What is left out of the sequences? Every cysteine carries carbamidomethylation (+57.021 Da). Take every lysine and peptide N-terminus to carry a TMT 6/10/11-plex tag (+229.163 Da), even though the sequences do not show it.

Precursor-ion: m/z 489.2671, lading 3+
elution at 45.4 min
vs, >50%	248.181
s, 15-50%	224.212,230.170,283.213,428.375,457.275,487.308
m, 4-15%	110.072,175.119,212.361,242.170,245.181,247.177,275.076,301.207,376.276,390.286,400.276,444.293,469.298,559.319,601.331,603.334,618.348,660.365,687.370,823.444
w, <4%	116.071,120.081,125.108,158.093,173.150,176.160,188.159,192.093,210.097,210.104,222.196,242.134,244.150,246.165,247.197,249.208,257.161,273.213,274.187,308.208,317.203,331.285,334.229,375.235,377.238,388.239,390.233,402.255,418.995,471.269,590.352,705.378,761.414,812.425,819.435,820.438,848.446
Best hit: AVSMSTTDGLVR (confidence 0.99)
Elemental formula: C58[13C]4H109N16[15N]O21S
Monoisotopic mass: 1464.7809 Da
Mass error: -1.0 ppm
Matched intensity: 26%
Bonds covered: 10 of 11
Peak assignments: 175.119 (y1) | 274.187 (y2) | 444.293 (y4) | 559.319 (y5) | 660.365 (y6) | 761.414 (y7) | 848.446 (y8) | 301.207 (b1) | 400.276 (b2) | 487.308 (b3) | 618.348 (b4) | 705.378 (b5) | 158.093 (y1-NH3) | 257.161 (y2-NH3) | 469.298 (b3-H2O) | 687.370 (b5-H2O) | 273.213 (a1) | 590.352 (a4) | 230.170 (tag ion)

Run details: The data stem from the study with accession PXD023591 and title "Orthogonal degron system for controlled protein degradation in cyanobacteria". The analysed material came from Synechococcus elongatus PCC 7942 = FACHB-805. The study installs and optimizes an orthogonal degron system for inducible, controlled protein degradation in the cyanobacterium Synechococcus elongatus PCC 7942. Proteome-wide effects were assessed by TMT-labelled quantitative proteomics comparing uninduced cultures with cultures induced for 2 h and 4 h, three replicates each, all multiplexed in one run. Recorded for this sample: strain: PCC 7942; method: TMT labelling, nanoLC-MS/MS Q Exactive HF-X, HCD DDA; mixed conditions: uninduced, 2 h induced, 4 h induced degron system (3 replicates each). The protein sample was treated with trypsin for digestion.